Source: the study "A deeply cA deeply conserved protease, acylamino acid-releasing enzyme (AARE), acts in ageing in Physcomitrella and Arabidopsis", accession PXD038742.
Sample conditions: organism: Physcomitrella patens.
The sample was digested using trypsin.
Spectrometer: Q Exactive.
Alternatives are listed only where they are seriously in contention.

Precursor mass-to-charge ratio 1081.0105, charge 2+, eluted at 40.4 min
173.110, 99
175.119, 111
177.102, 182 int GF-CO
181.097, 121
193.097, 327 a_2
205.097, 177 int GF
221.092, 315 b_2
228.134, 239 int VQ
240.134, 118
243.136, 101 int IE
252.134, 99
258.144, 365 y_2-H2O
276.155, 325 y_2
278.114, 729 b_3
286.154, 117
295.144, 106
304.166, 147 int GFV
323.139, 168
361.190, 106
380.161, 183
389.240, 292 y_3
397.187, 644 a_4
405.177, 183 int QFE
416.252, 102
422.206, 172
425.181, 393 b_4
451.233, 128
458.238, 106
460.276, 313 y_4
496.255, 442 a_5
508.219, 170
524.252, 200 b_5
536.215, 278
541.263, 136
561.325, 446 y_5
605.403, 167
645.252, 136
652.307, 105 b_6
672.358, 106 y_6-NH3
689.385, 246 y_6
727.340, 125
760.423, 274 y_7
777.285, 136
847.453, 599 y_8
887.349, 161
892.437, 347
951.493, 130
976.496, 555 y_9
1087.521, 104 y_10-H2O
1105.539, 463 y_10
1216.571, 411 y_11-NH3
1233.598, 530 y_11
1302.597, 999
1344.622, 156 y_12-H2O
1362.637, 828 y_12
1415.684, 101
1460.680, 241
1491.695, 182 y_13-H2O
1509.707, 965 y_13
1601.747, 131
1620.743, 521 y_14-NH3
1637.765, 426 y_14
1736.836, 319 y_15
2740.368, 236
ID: GYGFVQFEQEESAQTAIEK (very strong)
Mods: none
Calculated monoisotopic mass: 2160.0011 Da
Precursor error: +2.5 ppm
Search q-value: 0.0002
Observed mass: 2160.006 Da
Residues whose order the peaks leave open: G1-Y2, E18-K19